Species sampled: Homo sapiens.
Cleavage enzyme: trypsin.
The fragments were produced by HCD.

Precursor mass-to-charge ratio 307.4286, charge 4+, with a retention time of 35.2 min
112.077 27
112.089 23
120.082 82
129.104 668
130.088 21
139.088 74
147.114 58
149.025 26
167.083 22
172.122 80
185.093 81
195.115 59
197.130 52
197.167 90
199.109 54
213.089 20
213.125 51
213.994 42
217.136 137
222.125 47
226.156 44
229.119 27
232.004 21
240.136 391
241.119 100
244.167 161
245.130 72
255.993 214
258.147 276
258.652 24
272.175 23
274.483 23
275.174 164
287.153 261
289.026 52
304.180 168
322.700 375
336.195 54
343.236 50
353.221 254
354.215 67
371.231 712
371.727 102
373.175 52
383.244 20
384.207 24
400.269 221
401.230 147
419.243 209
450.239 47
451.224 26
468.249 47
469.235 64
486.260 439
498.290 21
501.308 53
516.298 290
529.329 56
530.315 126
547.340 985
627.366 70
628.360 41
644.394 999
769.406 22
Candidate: KEIDPPFRPK, very strong
Chemical formula: C57H91N15O15
Theoretical neutral mass: 1225.6819 Da
Error: +2.8 ppm
Species: Homo sapiens
Precursor neutral mass: 1225.685 Da
Stretches of unproven order: K1-E2
Assigned peaks: 112.089 (immonium R-NH3), 120.082 (immonium F), 129.104 (y1-H2O+), 130.088 (y1-NH3+), 147.114 (y1+), 185.093 (internal DP-CO), 195.115 (internal PP), 213.089 (internal DP), 217.136 (internal PF-CO), 226.156 (y2-H2O+), 229.119 (internal ID), 240.136 (b2-H2O+), 241.119 (b2-NH3+), 244.167 (y2+), 245.130 (internal PF), 258.147 (b2+), 304.180 (internal FR), 322.700 (y5++), 343.236 (a3+), 353.221 (b3-H2O+), 371.231 (b3+), 383.244 (y3-NH3+), 400.269 (y3+), 401.230 (internal PFR), 468.249 (b4-H2O+), 469.235 (b4-NH3+), 486.260 (b4+), 498.290 (internal PPFR), 529.329 (y4-H2O+), 530.315 (y4-NH3+), 547.340 (y4+), 627.366 (y5-NH3+), 644.394 (y5+)